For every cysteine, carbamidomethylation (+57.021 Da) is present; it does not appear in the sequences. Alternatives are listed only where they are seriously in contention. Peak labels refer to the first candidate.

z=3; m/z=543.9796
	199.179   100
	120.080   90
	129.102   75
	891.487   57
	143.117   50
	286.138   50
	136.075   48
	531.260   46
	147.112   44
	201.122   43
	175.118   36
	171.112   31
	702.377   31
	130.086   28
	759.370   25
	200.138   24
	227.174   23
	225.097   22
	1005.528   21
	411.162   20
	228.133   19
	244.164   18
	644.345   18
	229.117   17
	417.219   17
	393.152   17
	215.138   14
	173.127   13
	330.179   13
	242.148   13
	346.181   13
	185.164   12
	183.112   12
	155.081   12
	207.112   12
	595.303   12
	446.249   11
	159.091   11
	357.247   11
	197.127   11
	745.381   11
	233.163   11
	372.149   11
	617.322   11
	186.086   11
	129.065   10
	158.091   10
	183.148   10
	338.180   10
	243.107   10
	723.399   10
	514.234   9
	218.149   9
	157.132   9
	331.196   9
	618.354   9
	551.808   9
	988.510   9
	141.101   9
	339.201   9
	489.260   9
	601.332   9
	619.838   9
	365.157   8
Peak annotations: immonium F = 120.080, y1-H2O = 129.102, y1-NH3 = 130.086, y1 = 147.112, a2 = 199.179, y2-H2O = 200.138, y2-NH3 = 201.122, y2 = 218.149, b2 = 227.174, internal-GID = 286.138, y8^2 = 446.249, y5 = 595.303, y11^2 = 617.322, y13^2 = 702.377, y6 = 723.399, y8 = 891.487, y9-NH3 = 988.510, y9 = 1005.528
Candidate peptides:
  IIGIDLNPAKFETAK (confidence 99%)
Elemental formula: C75H124N18O22 | Calculated mass: 1628.9138 Da | Mass error: +2.0 ppm | Explained intensity: 47% | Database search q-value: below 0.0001 | Order not shown by the fragments: G3-I4, D5-L6, P8-A9, F11-T13

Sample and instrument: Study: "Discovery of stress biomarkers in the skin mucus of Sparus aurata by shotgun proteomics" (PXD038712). The sample is from Sparus aurata. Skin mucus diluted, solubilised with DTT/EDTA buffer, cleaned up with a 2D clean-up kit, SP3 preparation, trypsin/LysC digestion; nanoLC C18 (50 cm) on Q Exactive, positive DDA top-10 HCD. Experimental condition: material: skin mucus; treatment: hypoxia. The peptides result from digestion with trypsin. Instrument for these spectra: Q Exactive.